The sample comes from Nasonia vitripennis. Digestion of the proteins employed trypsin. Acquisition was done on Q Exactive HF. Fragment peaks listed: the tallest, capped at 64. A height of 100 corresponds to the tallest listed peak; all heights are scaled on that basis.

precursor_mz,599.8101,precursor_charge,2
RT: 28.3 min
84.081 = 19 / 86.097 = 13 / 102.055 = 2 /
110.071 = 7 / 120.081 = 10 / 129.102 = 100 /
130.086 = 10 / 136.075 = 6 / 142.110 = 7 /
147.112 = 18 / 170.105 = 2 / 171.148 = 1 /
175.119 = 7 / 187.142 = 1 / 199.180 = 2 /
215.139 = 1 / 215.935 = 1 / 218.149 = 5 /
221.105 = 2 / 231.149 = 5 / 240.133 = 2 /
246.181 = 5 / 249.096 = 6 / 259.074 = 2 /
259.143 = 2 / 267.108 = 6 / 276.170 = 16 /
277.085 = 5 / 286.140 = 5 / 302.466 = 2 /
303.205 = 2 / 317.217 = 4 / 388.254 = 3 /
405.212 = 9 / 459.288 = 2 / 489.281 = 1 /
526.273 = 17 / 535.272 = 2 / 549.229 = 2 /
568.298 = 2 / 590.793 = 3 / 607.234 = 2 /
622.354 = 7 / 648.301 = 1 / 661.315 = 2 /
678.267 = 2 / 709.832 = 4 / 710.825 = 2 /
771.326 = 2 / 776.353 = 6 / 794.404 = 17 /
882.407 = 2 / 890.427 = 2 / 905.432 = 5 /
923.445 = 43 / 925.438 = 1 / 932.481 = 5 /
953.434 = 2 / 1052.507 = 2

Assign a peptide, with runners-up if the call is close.
FKEGDYAAAVK
Confidence in the match: 0.99

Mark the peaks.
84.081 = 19 imm(K-NH3) / 86.097 = 13 ? / 102.055 = 2 imm(E) /
110.071 = 7 ? / 120.081 = 10 imm(F) / 129.102 = 100 y1-H2O /
130.086 = 10 y1-NH3 / 136.075 = 6 imm(Y) / 142.110 = 7 ? /
147.112 = 18 y1 / 170.105 = 2 ? / 171.148 = 1 ? /
175.119 = 7 ? / 187.142 = 1 ? / 199.180 = 2 ? /
215.139 = 1 ? / 215.935 = 1 ? / 218.149 = 5 ? /
221.105 = 2 ? / 231.149 = 5 ? / 240.133 = 2 ? /
246.181 = 5 y2 / 249.096 = 6 ? / 259.074 = 2 ? /
259.143 = 2 b2-NH3 / 267.108 = 6 ? / 276.170 = 16 b2 /
277.085 = 5 ? / 286.140 = 5 ? / 302.466 = 2 ? /
303.205 = 2 ? / 317.217 = 4 y3 / 388.254 = 3 y4 /
405.212 = 9 b3 / 459.288 = 2 y5 / 489.281 = 1 ? /
526.273 = 17 y10++ / 535.272 = 2 ? / 549.229 = 2 ? /
568.298 = 2 ? / 590.793 = 3 ? / 607.234 = 2 ? /
622.354 = 7 y6 / 648.301 = 1 ? / 661.315 = 2 ? /
678.267 = 2 ? / 709.832 = 4 ? / 710.825 = 2 ? /
771.326 = 2 ? / 776.353 = 6 ? / 794.404 = 17 y8 /
882.407 = 2 ? / 890.427 = 2 ? / 905.432 = 5 y9-H2O /
923.445 = 43 y9 / 925.438 = 1 a9 / 932.481 = 5 ? /
953.434 = 2 b9 / 1052.507 = 2 b10

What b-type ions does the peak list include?
b2, b3, b9 and b10.

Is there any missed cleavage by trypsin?
Missed cleavages: 1; C-terminal to K2.

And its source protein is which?
Stress-induced-phosphoprotein 1 (100119701, A0A7M7G5E0), residues 380 to 390.

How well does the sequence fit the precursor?
Theoretical m/z = 599.8088, thus error = +2.2 ppm.